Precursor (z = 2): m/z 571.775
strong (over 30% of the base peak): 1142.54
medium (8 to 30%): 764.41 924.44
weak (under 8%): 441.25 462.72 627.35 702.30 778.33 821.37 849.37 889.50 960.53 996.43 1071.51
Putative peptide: AFC[+57.0215]HK[+58.0055]FFK
Certainty: 75%
Annotated peaks:
y3 441.25
y6(2+) 462.72
y4 627.35
b5 702.30
y5 764.41
a6 821.37
b6 849.37
y6 924.44
b7 996.43
y7 1071.51
parent 1142.54

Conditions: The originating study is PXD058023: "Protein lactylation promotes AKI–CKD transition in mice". The sample was taken from Mus musculus. Conditions of this sample: material: kidney. Digestion of the proteins employed trypsin. The experiment used timsTOF Pro as its mass spectrometer. These are deconvoluted peaks, so an ion of higher charge, the precursor included, can appear at its 1+ m/z.